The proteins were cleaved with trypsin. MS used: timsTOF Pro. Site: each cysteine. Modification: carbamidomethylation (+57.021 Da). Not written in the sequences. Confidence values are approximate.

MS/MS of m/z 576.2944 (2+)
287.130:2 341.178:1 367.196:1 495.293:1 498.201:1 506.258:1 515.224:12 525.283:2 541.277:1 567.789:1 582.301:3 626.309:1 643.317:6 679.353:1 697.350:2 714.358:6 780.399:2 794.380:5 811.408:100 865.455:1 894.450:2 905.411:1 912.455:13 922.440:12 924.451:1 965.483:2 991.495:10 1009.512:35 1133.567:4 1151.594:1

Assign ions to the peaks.
287.130 y3, 515.224 y5, 643.317 y6, 714.358 y7, 811.408 y8, 912.455 y9, 1009.512 y10, 341.178 b4, 865.455 b9, 498.201 y5-NH3, 794.380 y8-NH3, 894.450 y9-H2O, 991.495 y10-H2O, 567.789 prec-NH3(2+), 367.196 int APTP, 495.293 int PTPAK, 525.283 int PAKPM, 582.301 int PAKPMG

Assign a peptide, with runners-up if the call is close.
AAPTPAKPMGPN [99%]

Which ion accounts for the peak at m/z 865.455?
The peak at m/z 865.455 is assigned to b9, which represents the first 9 residues (AAPTPAKPM), charge 1+.

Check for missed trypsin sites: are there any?
It has none.

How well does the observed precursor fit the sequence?
The calculated m/z is 576.2975, so the error is -5.4 ppm.